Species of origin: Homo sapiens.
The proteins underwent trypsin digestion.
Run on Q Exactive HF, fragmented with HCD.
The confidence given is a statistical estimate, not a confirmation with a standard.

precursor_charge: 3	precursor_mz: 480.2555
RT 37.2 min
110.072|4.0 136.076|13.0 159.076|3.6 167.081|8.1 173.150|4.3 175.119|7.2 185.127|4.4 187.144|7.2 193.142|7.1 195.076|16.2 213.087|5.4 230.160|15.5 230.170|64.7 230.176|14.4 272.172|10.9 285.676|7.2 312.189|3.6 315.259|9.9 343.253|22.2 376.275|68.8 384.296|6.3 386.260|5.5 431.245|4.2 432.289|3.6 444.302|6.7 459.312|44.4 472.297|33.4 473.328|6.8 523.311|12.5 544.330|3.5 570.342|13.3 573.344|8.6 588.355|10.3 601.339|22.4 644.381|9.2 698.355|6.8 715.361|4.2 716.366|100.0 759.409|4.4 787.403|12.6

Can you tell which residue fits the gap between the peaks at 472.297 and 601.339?
The gap amounts to 129.042; the matching residue is glutamate (E) at residue mass 129.043.

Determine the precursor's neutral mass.
M = (m/z − 1.00728) × 3 = 1437.745 Da.

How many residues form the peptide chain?
The peptide has 8 residues.

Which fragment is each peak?
376.275 [y1 +K[+229.1629]], 523.311 [y2 +M[+15.9949]], 343.253 [b1 +[+229.1629]-L], 472.297 [b2 +E], 601.339 [b3 +E], 716.366 [b4 +D], 787.403 [b5 +A], 459.312 [y2-CH4SO], 588.355 [y3-CH4SO], 698.355 [b4-H2O], 315.259 [a1], 444.302 [a2], 573.344 [a3], 759.409 [a5], 230.170 [tag ion]

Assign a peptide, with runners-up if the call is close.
{"[+229.1629]-LEEDAEM[+15.9949]K[+229.1629]": 0.99}

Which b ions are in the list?
b1, b2, b3, b4 and b5.

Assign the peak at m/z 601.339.
The annotation at m/z 601.339 is b3, which stands for the first 3 residues (LEE), charge 1+.